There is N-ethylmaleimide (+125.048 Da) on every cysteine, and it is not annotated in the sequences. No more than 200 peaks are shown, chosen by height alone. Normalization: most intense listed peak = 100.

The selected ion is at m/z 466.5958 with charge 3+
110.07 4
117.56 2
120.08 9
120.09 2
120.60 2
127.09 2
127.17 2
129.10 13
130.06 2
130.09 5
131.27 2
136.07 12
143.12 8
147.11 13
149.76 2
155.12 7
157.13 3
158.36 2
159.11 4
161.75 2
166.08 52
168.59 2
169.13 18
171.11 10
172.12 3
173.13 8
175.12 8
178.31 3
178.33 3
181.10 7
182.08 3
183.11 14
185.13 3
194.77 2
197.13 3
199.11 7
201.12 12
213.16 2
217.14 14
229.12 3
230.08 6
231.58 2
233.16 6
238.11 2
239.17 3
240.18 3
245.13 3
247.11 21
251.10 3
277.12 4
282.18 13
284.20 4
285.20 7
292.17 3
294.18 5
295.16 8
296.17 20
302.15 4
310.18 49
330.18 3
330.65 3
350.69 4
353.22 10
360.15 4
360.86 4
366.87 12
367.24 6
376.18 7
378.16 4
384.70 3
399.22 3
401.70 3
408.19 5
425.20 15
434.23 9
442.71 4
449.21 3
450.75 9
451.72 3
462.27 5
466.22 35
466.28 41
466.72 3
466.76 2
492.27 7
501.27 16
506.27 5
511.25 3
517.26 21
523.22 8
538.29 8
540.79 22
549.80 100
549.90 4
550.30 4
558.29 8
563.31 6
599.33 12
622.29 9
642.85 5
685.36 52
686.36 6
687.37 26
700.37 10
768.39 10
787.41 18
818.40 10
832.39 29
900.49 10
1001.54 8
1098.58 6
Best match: LSVPTLSHTSSLR [99%]
PTMs: none
Chemical formula: C60H104N18O20
Mass error: -1.3 ppm
Explained intensity: 29%
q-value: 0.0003
Organism: Rhodotorula toruloides
Observed mass: 1396.766 Da
Residues whose order the peaks leave open: S10-L12
Peaks accounted for:
ion	m/z
imm. H	110.07
a(2)	173.13
y(1)	175.12
b(2)-H2O	183.11
b(2)	201.12
b(3)-H2O	282.18
y(6)++	350.69
y(10)+++	366.87
y(8)++	450.75
y(4)	462.27
y(9)-H2O++	492.27
y(9)++	501.27
y(10)-H2O++	540.79
y(10)++	549.80
y(10)++ 13C	550.30
y(5)	563.31
y(11)++	599.33
y(12)++	642.85
y(6)	700.37
y(7)	787.41
y(8)	900.49
y(9)	1001.54
y(10)	1098.58

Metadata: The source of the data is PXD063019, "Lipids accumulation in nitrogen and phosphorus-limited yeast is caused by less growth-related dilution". The study covers Yarrowia lipolytica and Rhodotorula toruloides. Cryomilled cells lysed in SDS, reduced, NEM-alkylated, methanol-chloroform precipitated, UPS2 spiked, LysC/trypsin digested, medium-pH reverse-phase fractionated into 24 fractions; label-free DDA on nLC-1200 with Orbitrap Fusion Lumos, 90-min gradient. Conditions of this sample: strain: IFO0880; material: cells; method: label-free data-dependent acquisition, Orbitrap Fusion Lumos. The protease here was trypsin. Fragmentation | HCD.